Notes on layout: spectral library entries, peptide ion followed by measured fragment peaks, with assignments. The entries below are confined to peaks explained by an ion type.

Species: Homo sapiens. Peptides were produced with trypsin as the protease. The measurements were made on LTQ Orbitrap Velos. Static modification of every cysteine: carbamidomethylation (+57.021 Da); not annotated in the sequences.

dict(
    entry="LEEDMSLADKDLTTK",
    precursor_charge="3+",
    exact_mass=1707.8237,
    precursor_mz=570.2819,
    peakList=[(129.102, 52, "y1-H2O"), (130.085, 24, "y1-NH3"), (147.112, 39, "y1"), (215.138, 100, "a2"), (230.149, 8, "y2-H2O"), (243.133, 33, "b2"), (248.160, 34, "y2"), (349.208, 23, "y3"), (356.110, 45, "internal-EED-H2O"), (374.120, 22, "internal-EED"), (430.190, 12, "internal-ADKD"), (462.292, 19, "y4"), (577.315, 32, "y5"), (669.334, 7, "y12 2+"), (705.412, 38, "y6"), (820.436, 35, "y7"), (891.470, 50, "y8"), (1004.558, 9, "y9"), (1091.595, 22, "y10")]
)
Confidence: near certain